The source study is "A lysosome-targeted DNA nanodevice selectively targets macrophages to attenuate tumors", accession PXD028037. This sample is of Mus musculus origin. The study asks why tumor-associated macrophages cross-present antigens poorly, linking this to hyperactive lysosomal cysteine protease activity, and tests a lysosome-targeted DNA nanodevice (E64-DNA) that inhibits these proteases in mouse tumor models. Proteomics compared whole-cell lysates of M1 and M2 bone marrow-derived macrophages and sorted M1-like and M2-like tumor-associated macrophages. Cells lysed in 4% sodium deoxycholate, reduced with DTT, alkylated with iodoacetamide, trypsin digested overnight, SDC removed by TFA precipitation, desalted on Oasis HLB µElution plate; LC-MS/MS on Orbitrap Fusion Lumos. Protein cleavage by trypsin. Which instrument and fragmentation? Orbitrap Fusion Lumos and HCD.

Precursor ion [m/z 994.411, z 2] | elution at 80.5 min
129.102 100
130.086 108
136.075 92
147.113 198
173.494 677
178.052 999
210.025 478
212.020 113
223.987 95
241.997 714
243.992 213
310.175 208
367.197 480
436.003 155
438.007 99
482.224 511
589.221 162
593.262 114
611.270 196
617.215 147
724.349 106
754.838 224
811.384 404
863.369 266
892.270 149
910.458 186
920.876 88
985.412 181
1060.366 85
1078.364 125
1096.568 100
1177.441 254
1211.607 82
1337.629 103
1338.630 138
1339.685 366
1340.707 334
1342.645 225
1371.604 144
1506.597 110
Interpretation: FDGC[+57.0215]HC[+57.0215]DSVVSLEN[+0.9840]GYK
Probability: 99%
Runners-up: none found
Chemical formula: C83H122N22O31S2 | Monoisotopic mass: 1986.8088 Da | Intensity explained: 49% | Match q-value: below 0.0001 | Species: Mus musculus | Order not shown by the fragments: G3-C4, C6-D7, S8-V9
Explained peaks:
  147.113 y1
  310.175 y2
  367.197 y3
  482.224 y4
  611.270 y5
  724.349 y6
  811.384 y7
  910.458 y8
  1371.604 y12
  754.838 y13++
  863.369 y15++
  920.876 y16++
  617.215 b5
  892.270 b7
  1078.364 b9
  1177.441 b10
  589.221 b10++
  1506.597 b13
  129.102 y1-H2O
  130.086 y1-NH3
  593.262 y5-H2O
  1060.366 b9-H2O
  985.412 p-H2O++
  136.075 imm Y